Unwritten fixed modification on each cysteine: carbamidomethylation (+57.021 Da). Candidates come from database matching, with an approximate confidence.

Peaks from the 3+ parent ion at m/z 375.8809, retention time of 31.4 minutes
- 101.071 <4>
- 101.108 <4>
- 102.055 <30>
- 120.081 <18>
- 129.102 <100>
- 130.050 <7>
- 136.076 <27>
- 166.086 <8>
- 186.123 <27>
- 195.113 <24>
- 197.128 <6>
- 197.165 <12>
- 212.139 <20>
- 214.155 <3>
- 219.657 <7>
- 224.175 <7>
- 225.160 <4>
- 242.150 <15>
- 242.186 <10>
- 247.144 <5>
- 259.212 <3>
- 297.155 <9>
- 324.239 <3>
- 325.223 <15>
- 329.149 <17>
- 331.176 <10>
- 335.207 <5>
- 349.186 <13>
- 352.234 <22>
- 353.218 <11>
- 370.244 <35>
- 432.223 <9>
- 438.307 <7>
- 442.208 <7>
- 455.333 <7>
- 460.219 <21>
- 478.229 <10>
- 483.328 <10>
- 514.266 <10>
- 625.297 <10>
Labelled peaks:
ion	m/z
y1	166.09
y2	329.15
y4	514.27
b2	242.19
b3	370.24
b4	483.33
y5-H2O	625.30
b2-H2O	224.18
b2-NH3	225.16
b3-H2O	352.23
b3-NH3	353.22
a1	101.11
a4	455.33
GKY internal	349.19
EGKY internal	478.23
Imm-Q	101.07
Imm-E	102.06
Imm-F	120.08
Imm-Y	136.08
Possible peptides:
  KIQIEGKYF (99%)
Mods: none | Molecular formula: C54H84N12O14 | Mass error: -1.9 ppm | Cleavages seen: 6 of 8

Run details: The sample derives from Macrostomum lignano. Sample details: strain: DV1; material: adhesive footprints. Digestion: chymotrypsin. Instrument used: Q Exactive. Fragmentation used: HCD.